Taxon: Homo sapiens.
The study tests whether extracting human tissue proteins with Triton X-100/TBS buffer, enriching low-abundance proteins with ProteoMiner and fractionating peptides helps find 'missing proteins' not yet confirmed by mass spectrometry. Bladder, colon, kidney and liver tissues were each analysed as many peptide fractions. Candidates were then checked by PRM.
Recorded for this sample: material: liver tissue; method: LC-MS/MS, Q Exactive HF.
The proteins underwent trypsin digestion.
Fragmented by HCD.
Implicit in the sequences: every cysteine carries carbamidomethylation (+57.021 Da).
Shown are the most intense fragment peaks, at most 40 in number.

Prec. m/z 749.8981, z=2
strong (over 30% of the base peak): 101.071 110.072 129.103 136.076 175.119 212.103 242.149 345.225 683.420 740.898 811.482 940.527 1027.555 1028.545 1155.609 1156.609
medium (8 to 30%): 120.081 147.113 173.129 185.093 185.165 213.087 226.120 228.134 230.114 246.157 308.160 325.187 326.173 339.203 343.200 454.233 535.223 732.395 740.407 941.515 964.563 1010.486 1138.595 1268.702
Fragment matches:
| m/z | ion |
|---|---|
| 175.119 | y(1) |
| 246.157 | y(2) |
| 345.225 | y(3) |
| 683.420 | y(6) |
| 811.482 | y(7) |
| 940.527 | y(8) |
| 1027.555 | y(9) |
| 1155.609 | y(10) |
| 1268.702 | y(11) |
| 230.114 | b(2) |
| 343.200 | b(3) |
| 1138.595 | y(10)-NH3 |
| 212.103 | b(2)-H2O |
| 213.087 | b(2)-NH3 |
| 325.187 | b(3)-H2O |
| 326.173 | b(3)-NH3 |
| 454.233 | b(4)-NH3 |
| 101.071 | a(1) |
| 740.407 | parent-H2O++ |
| 740.898 | parent-NH3++ |
| 226.120 | internal-QP |
| 228.134 | internal-QV |
| 242.149 | internal-LQ |
| 339.203 | internal-QPL |
| 1156.609 | y(10) isotope |
Potential peptides:
1. QTLQSEQPLQVAR selected as M+1, possible, 55%
2. QTLQ(deam)SEQPLQVAR, unlikely, 35%
Organism: Homo sapiens